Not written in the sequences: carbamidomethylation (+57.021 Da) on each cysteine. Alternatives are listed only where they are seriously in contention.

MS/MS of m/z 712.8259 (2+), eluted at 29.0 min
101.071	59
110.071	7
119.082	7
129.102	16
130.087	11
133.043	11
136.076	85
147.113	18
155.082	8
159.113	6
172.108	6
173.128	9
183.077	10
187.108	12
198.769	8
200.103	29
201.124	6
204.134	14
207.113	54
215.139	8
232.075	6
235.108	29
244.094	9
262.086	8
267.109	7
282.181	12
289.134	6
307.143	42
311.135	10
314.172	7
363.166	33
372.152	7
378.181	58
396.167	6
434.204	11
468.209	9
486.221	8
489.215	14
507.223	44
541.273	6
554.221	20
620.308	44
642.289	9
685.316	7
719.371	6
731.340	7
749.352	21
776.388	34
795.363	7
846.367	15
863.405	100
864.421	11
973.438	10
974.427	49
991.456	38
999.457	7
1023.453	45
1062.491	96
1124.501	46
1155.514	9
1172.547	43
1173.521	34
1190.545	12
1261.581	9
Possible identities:
* YAQAQNELEACK - 99%
Chemical formula: C59H93N17O22S; Calculated mass: 1423.6402 Da; Share of listed intensity explained: 67%; Bonds covered: 10 of 11; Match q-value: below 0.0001; Neutral mass: 1423.637 Da
Fragment annotation:
y1: 147.113
y2: 307.143
y3: 378.181
y4: 507.223
y5: 620.308
y6: 749.352
y8: 991.456
y9: 1062.491
y10: 1190.545
y11: 1261.581
b2: 235.108
b3: 363.166
b4: 434.204
y1-18: 129.102
y1-17: 130.087
y2-18: 289.134
y4-18: 489.215
y6-18: 731.340
y7-17: 846.367
y8-18: 973.438
y8-17: 974.427
y10-18: 1172.547
y10-17: 1173.521
a2: 207.113
AQ-28 internal: 172.108
AQ internal: 200.103
AC internal: 232.075
NE internal: 244.094
LEA internal: 314.172
QNE internal: 372.152
NELE internal: 486.221
Q immonium: 101.071
C(cam) immonium: 133.043
Y immonium: 136.076

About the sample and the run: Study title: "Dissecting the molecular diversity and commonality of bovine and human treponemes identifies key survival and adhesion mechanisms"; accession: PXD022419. Sample conditions: organism: Treponema phagedenis; material: cell pellet. The protein sample was treated with trypsin for digestion. Instrument used: Q Exactive.